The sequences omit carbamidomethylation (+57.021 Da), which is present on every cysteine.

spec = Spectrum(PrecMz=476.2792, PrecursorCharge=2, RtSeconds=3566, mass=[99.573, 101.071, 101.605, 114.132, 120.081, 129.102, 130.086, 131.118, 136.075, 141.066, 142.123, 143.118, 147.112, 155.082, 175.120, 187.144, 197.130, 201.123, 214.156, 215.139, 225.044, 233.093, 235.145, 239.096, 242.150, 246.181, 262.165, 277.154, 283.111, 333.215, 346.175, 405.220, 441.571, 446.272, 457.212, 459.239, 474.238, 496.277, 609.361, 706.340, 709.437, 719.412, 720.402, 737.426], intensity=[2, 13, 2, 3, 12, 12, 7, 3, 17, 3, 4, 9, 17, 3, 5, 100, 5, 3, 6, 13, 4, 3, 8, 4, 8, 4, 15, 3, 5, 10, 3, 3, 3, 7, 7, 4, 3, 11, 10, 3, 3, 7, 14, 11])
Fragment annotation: imm Q at 101.071, y(1)-H2O at 129.102, y(1)-NH3 at 130.086, imm Y at 136.075, y(1) at 147.112, a(2) at 187.144, b(2)-H2O at 197.130, int(IQ-CO) at 214.156, b(2) at 215.139, int(IQ) at 242.150, y(2) at 246.181, int(LY) at 277.154, y(3) at 333.215, y(4) at 496.277, y(5) at 609.361, y(6)-H2O at 719.412, y(6)-NH3 at 720.402, y(6) at 737.426
Suggested sequence: TIQLYSVK
Confidence: 0.99
Monoisotopic mass: 950.5437 Da
Matched intensity: 68%
From protein: Conserved oligomeric Golgi complex subunit 5 (COG5, Q9UP83)
Species: Homo sapiens
Precursor neutral mass: 950.544 Da
Residues the ladder does not order: T1-I2

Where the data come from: The material is from Homo sapiens. The study asks how the spirocyclic dimer SpiD3 kills chronic lymphocytic leukemia cells. For this dataset, a CLL cell line was incubated with an alkyne-tagged analog of the compound, and lysates were click-labelled with biotin azide. Bound proteins were enriched on streptavidin and identified by LC-MS/MS to map covalent protein targets. Sample details: strain: OSU-CLL; material: cells; treatment: alkyne-tagged analog 19; time: 2 h; extract: click-chemistry biotin azide streptavidin pull-down, tryptic digest. The protease here was trypsin. The mass spectrometer used was Orbitrap Fusion Lumos, with HCD as the fragmentation method.